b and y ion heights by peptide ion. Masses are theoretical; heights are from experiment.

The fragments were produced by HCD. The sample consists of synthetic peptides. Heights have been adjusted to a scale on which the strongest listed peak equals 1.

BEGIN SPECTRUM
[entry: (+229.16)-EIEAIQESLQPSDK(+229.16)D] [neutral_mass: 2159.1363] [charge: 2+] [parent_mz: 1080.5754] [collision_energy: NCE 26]
   mass/charge      intensity     Annotation
--------------------------------------------
       790.414           1.00             y5
       491.303           0.49             y2
       785.461           0.35             b5
      1370.736           0.30            b10
       672.377           0.29             b4
       601.339           0.22             b3
       359.213           0.21             b1
      1042.562           0.19             b7
      1118.589           0.17             y8
       913.519           0.16             b6
      1014.057           0.16        b14(2+)
      1375.690           0.15            y10
       472.297           0.14             b2
      1031.557           0.13             y7
       918.473           0.12             y6
      1129.594           0.11             b8
      1242.678           0.10             b9
      1247.632           0.10             y9
      1488.774           0.06            y11
      1559.811           0.04            y12
END SPECTRUM

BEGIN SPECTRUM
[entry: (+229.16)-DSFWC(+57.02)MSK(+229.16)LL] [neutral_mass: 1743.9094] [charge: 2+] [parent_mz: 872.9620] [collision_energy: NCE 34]
   mass/charge      intensity     Annotation
--------------------------------------------
       345.197           1.00             b1
       750.873           0.70         b8(2+)
       579.298           0.46             b3
       807.415           0.43         b9(2+)
       432.229           0.39             b2
       689.476           0.27             y4
       980.547           0.27             y6
       765.377           0.24             b4
       925.408           0.24             b5
      1166.626           0.24             y7
      1056.448           0.19             b6
       820.516           0.18             y5
       602.444           0.17             y3
      1400.727           0.15             y9
      1313.695           0.07             y8
END SPECTRUM

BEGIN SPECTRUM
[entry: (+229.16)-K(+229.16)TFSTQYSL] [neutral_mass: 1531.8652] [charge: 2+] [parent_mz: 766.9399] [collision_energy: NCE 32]
   mass/charge      intensity     Annotation
--------------------------------------------
       576.345           1.00         b6(2+)
       657.877           0.36         b7(2+)
       512.316           0.22         b5(2+)
       701.393           0.20         b8(2+)
       461.792           0.12         b4(2+)
       219.134           0.09             y2
      1151.682           0.07             b6
       587.428           0.06             b1
      1023.624           0.06             b5
       922.576           0.04             b4
       688.476           0.03             b2
       835.544           0.03             b3
       132.102           0.02             y1
       382.197           0.02             y3
END SPECTRUM

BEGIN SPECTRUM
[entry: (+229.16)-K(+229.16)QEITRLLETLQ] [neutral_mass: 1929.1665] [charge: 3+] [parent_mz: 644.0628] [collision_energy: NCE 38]
   mass/charge      intensity     Annotation
--------------------------------------------
       147.076           1.00             y1
       836.014           0.53        b10(2+)
       785.490           0.46         b9(2+)
       260.160           0.24             y2
       422.768           0.23         b3(2+)
       892.556           0.20        b11(2+)
       294.218           0.15         b1(2+)
       479.310           0.12         b4(2+)
       607.885           0.11         b6(2+)
       358.247           0.09         b2(2+)
       664.427           0.08         b7(2+)
       720.969           0.08         b8(2+)
       973.568           0.06             y8
       529.834           0.05         b5(2+)
      1086.652           0.05             y9
      1343.753           0.04            y11
       844.529           0.03             b3
      1215.694           0.03            y10
       361.208           0.02             y3
END SPECTRUM

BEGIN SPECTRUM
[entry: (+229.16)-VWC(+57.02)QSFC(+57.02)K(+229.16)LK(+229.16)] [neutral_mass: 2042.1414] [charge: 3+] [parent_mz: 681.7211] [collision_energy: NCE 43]
   mass/charge      intensity     Annotation
--------------------------------------------
       329.239           1.00             b1
       376.276           0.84             y1
       489.360           0.36             y2
       515.318           0.26             b2
       675.349           0.16             b3
       857.962           0.14         y9(2+)
       764.923           0.13         y8(2+)
       803.407           0.13             b4
       890.439           0.11             b5
       503.828           0.07         y4(2+)
       620.878           0.07         y6(2+)
       846.618           0.07             y3
       684.907           0.06         y7(2+)
      1006.648           0.06             y4
       577.362           0.05         y5(2+)
      1037.508           0.05             b6
      1240.749           0.05             y6
       777.902           0.03         b8(2+)
       423.812           0.02         y3(2+)
END SPECTRUM

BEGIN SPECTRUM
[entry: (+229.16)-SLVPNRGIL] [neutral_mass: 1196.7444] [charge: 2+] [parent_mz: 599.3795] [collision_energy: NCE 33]
   mass/charge      intensity     Annotation
--------------------------------------------
       529.355           1.00             b3
       448.779           0.59         b6(2+)
       669.404           0.37             y6
       430.286           0.31             b2
       533.832           0.31         b8(2+)
       317.202           0.28             b1
       477.290           0.13         b7(2+)
       768.473           0.11             y7
       881.557           0.11             y8
       132.102           0.04             y1
       245.186           0.04             y2
       441.282           0.04         y8(2+)
       740.450           0.04             b5
       458.309           0.03             y4
       572.352           0.02             y5
       302.207           0.01             y3
END SPECTRUM

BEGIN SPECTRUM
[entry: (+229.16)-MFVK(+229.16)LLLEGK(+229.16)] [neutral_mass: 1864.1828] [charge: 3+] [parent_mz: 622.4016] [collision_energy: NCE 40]
   mass/charge      intensity     Annotation
--------------------------------------------
       433.297           1.00             y2
       482.806           0.94         b4(2+)
       539.348           0.91         b5(2+)
       675.424           0.88             y4
       595.890           0.76         b6(2+)
       562.340           0.74             y3
       508.279           0.71             b2
       361.211           0.59             b1
       376.276           0.53             y1
       788.508           0.53             y5
       607.348           0.44             b3
       901.592           0.41             y6
       652.432           0.38         b7(2+)
       679.463           0.21         y8(2+)
       752.997           0.21         y9(2+)
       716.954           0.18         b8(2+)
       629.929           0.15         y7(2+)
END SPECTRUM

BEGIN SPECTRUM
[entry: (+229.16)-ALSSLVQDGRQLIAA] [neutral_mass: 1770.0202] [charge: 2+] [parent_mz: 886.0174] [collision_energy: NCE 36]
   mass/charge      intensity     Annotation
--------------------------------------------
       728.441           1.00             y7
       301.207           0.72             b1
       414.291           0.41             b2
       701.440           0.38             b5
       800.508           0.36             b6
       749.433           0.31        b12(2+)
       805.975           0.31        b13(2+)
      1043.593           0.30             b8
       501.323           0.25             b3
       588.355           0.25             b4
       628.862           0.23        b10(2+)
       841.494           0.19        b14(2+)
      1357.743           0.17            y13
       692.891           0.14        b11(2+)
       928.567           0.12             b7
      1470.828           0.12            y14
      1070.595           0.11            y10
       971.527           0.09             y9
      1270.711           0.09            y12
       843.468           0.08             y8
      1183.679           0.06            y11
       161.092           0.03             y2
       671.420           0.03             y6
      1100.615           0.03             b9
       274.176           0.02             y3
END SPECTRUM